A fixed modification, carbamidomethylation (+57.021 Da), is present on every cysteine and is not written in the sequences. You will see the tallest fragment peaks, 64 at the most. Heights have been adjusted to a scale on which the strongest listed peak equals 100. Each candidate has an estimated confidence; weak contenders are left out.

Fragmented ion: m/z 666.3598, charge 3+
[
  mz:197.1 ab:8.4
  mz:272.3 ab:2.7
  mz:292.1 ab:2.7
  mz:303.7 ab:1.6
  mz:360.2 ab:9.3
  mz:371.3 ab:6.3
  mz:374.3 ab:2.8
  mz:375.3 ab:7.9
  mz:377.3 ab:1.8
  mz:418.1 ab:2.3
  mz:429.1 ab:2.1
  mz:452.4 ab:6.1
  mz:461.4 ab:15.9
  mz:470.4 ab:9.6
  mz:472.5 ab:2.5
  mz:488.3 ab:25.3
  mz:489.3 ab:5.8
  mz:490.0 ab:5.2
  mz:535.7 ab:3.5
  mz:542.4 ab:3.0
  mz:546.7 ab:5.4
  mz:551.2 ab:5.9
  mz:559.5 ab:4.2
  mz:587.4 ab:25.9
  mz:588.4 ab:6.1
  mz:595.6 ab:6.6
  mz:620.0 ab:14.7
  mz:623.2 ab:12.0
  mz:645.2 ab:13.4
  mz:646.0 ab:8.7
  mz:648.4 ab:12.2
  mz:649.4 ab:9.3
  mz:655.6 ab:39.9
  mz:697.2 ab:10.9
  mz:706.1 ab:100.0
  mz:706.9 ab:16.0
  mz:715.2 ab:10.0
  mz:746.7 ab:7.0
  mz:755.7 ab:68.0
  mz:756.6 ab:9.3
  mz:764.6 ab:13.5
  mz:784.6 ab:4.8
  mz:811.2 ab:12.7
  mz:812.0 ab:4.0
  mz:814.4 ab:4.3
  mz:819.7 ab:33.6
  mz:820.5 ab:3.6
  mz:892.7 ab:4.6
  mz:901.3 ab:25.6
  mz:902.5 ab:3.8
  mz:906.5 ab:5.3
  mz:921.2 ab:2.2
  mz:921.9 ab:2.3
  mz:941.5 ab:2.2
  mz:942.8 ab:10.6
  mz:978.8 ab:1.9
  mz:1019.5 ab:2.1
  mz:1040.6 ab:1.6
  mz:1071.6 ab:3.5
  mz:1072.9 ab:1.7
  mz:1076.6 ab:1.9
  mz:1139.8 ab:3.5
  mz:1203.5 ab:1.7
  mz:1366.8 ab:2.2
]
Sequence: [+26.0157]-IGYQVTAM[+15.9949]IGHTNVVVPR (0.90)
Monoisotopic mass: 1996.0564 Da; Precursor mass error: +0.6 ppm; Bond coverage: 14 of 17; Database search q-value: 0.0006; Taxon: Homo sapiens; Residues the ladder does not order: I1-G2, T12-N13, P17-R18
Fragment assignments:
[
  mz:197.1 ab:8.4 b2
  mz:272.3 ab:2.7 y2
  mz:292.1 ab:2.7 ?
  mz:303.7 ab:1.6 ?
  mz:360.2 ab:9.3 b3
  mz:371.3 ab:6.3 y3
  mz:374.3 ab:2.8 ?
  mz:375.3 ab:7.9 ?
  mz:377.3 ab:1.8 ?
  mz:418.1 ab:2.3 ?
  mz:429.1 ab:2.1 ?
  mz:452.4 ab:6.1 y4-H2O
  mz:461.4 ab:15.9 y8 2+
  mz:470.4 ab:9.6 y4
  mz:472.5 ab:2.5 ?
  mz:488.3 ab:25.3 b4
  mz:489.3 ab:5.8 b4 M+1
  mz:490.0 ab:5.2 y9 2+
  mz:535.7 ab:3.5 ?
  mz:542.4 ab:3.0 ?
  mz:546.7 ab:5.4 ?
  mz:551.2 ab:5.9 ?
  mz:559.5 ab:4.2 ?
  mz:587.4 ab:25.9 b5
  mz:588.4 ab:6.1 b5 M+1
  mz:595.6 ab:6.6 ?
  mz:620.0 ab:14.7 y11 2+
  mz:623.2 ab:12.0 ?
  mz:645.2 ab:13.4 ?
  mz:646.0 ab:8.7 ?
  mz:648.4 ab:12.2 ?
  mz:649.4 ab:9.3 ?
  mz:655.6 ab:39.9 y12 2+
  mz:697.2 ab:10.9 ?
  mz:706.1 ab:100.0 y13 2+
  mz:706.9 ab:16.0 ?
  mz:715.2 ab:10.0 b13 2+
  mz:746.7 ab:7.0 ?
  mz:755.7 ab:68.0 y14 2+
  mz:756.6 ab:9.3 ?
  mz:764.6 ab:13.5 b14 2+
  mz:784.6 ab:4.8 y7
  mz:811.2 ab:12.7 ?
  mz:812.0 ab:4.0 ?
  mz:814.4 ab:4.3 b15 2+
  mz:819.7 ab:33.6 y15 2+
  mz:820.5 ab:3.6 ?
  mz:892.7 ab:4.6 ?
  mz:901.3 ab:25.6 y16 2+
  mz:902.5 ab:3.8 ?
  mz:906.5 ab:5.3 b8
  mz:921.2 ab:2.2 ?
  mz:921.9 ab:2.3 ?
  mz:941.5 ab:2.2 ?
  mz:942.8 ab:10.6 ?
  mz:978.8 ab:1.9 ?
  mz:1019.5 ab:2.1 b9
  mz:1040.6 ab:1.6 ?
  mz:1071.6 ab:3.5 ?
  mz:1072.9 ab:1.7 ?
  mz:1076.6 ab:1.9 b10
  mz:1139.8 ab:3.5 ?
  mz:1203.5 ab:1.7 ?
  mz:1366.8 ab:2.2 ?
]

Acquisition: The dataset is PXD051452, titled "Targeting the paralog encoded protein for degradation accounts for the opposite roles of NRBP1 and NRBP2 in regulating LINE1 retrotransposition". In terms of species, the sample is from Homo sapiens. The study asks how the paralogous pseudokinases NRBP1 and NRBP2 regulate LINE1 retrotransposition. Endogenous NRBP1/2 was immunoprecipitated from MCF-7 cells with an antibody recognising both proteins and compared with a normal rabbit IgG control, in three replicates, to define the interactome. Conditions of this sample: strain: MCF-7; material: cells; extract: immunoprecipitate, in-gel trypsin digest. The digest was prepared with trypsin. Fragment m/z values are accurate only to about 0.5.